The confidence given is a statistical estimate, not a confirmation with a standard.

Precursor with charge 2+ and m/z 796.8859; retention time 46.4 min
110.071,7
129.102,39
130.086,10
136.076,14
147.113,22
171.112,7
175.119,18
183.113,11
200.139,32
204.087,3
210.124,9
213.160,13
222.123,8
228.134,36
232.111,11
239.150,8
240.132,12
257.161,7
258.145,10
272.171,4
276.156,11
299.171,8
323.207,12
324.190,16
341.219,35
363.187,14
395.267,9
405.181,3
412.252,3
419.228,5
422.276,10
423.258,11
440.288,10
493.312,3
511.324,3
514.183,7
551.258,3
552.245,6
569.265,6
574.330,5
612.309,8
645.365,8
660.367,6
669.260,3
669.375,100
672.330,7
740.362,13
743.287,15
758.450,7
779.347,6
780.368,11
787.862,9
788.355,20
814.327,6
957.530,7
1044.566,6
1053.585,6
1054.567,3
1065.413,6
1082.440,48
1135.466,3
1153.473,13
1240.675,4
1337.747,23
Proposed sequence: QVLVAPGNAGTAC(triox)SEK
Conf.: probable, 90%
Monoisotopic mass: 1591.7512 Da
Error: +3.8 ppm
Bond coverage: 10 of 15
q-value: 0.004
Order not shown by the fragments: Q1-V2, P6-N8, G10-A12
Peak annotations:
* 129.10 = y(1)-H2O
* 130.09 = y(1)-NH3
* 147.11 = y(1)
* 171.11 = internal-VA
* 200.14 = a(2)
* 210.12 = b(2)-H2O
* 213.16 = internal-VL
* 228.13 = b(2)
* 258.15 = y(2)-H2O
* 276.16 = y(2)
* 323.21 = b(3)-H2O
* 324.19 = b(3)-NH3
* 341.22 = b(3)
* 363.19 = y(3)
* 422.28 = b(4)-H2O
* 423.26 = b(4)-NH3
* 440.29 = b(4)
* 493.31 = b(5)-H2O
* 511.32 = b(5)
* 514.18 = y(4)
* 743.29 = y(7)
* 814.33 = y(8)
* 1065.41 = y(11)-NH3
* 1082.44 = y(11)
* 1135.47 = y(12)-H2O
* 1153.47 = y(12)

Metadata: Sample organism: Homo sapiens. The peptides result from digestion with trypsin. The instrument was Q Exactive Plus, and the fragmentation method was HCD.